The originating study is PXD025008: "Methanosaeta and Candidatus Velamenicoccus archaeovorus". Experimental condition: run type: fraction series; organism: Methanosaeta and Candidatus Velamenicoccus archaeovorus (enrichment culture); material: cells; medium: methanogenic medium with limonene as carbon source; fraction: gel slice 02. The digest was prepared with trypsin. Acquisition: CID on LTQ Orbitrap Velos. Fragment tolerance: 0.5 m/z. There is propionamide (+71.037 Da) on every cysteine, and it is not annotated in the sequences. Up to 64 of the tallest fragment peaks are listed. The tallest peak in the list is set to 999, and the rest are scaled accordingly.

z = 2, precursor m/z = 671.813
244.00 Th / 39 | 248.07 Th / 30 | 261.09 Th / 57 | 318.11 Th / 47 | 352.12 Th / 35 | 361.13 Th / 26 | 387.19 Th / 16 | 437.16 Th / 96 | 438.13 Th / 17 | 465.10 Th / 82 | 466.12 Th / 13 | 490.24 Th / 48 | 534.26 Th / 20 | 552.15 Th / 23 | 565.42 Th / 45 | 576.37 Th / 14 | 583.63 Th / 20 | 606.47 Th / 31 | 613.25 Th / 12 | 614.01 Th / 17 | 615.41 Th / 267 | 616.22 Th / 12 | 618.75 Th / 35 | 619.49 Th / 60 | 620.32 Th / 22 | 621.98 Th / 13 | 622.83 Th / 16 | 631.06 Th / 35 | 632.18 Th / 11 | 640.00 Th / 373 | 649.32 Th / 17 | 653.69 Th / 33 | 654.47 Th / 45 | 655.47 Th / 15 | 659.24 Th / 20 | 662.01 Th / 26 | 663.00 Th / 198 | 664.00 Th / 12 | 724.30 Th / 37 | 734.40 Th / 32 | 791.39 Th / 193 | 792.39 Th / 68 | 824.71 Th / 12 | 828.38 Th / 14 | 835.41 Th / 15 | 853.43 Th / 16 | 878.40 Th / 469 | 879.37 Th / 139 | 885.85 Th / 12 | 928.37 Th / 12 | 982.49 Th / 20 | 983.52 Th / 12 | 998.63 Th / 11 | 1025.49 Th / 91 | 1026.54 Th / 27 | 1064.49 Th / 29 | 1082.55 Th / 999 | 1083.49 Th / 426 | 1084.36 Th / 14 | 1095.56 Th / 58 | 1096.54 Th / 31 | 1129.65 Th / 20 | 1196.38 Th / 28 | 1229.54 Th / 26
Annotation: 248.07 = y2 +TK; 361.13 = y3 +I; 490.24 = y4 +E; 619.49 = y5 +E; 734.40 = y6 +D; 791.39 = y7 +G; 878.40 = y8 +S; 1025.49 = y9 +F; 1082.55 = y10 +G; 1229.54 = y11 +M[Oxidation]; 615.41 = y11²⁺; 261.09 = b2 +IM[Oxidation]; 318.11 = b3 +G; 465.10 = b4 +F; 552.15 = b5 +S; 724.30 = b7 +GD; 982.49 = b9 +EE; 1095.56 = b10 +I; 1196.38 = b11 +T; 1064.49 = y10-H2O; 534.26 = b5-H2O; 437.16 = a4; 663.00 = p-H2O²⁺; 466.12 = b4 isotope; 620.32 = y5 isotope; 792.39 = y7 isotope; 879.37 = y8 isotope; 983.52 = b9 isotope; 1026.54 = y9 isotope; 1083.49 = y10 isotope; 1096.54 = b10 isotope
Call: IM[Oxidation]GFSGDEEITK
Reliability: 99%
PTMs: oxidation on M2 | Chemical formula: C57H91N13O22S | Monoisotopic mass: 1341.6122 Da | Explained intensity: 78% | Backbone bonds with an ion: 11 of 11 | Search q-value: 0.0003 | Measured neutral mass: 1341.611 Da | Order not fixed by the main ion series: none